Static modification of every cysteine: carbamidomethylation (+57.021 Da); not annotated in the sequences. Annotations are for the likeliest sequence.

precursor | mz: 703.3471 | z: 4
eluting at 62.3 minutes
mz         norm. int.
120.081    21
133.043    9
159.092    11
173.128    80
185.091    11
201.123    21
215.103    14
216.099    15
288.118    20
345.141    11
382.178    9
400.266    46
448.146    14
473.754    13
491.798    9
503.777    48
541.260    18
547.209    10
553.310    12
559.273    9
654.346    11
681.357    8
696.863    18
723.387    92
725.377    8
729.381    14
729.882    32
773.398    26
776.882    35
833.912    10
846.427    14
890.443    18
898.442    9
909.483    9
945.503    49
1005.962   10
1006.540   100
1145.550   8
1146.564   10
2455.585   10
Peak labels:
y6 723.387
y8 909.483
y9 1006.540
y9^2+ 503.777
y10^2+ 553.310
y13^2+ 696.863
y14^2+ 776.882
b2 201.123
b6 559.273
b11 1145.550
b6-H2O 541.260
b7-H2O 654.346
a2 173.128
internal-PS 185.091
internal-SQ 216.099
internal-SAE 288.118
internal-ESQ 345.141
imm(C(cam)) 133.043
b11 isotope 1146.564
Assignment: TVSAEALESQELCGTEVPSVPEHGRK (confidence 90%)
PTMs: only the fixed ones; Monoisotopic mass: 2809.3552 Da; Precursor mass error: +1.4 ppm; Explained intensity: 60%; Bonds covered: 9 of 25; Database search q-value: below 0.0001; Taxon: Homo sapiens; Termini: one end was not made by the enzyme

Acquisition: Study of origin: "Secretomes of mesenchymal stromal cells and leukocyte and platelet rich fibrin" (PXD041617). Sample source (organism): Homo sapiens. Sample details: material: L-PRF conditioned medium; extract: conditioned medium, 3 kDa ultrafiltration. Protein digestion was performed with trypsin. Acquisition details: instrument LTQ Orbitrap Elite, fragmentation HCD.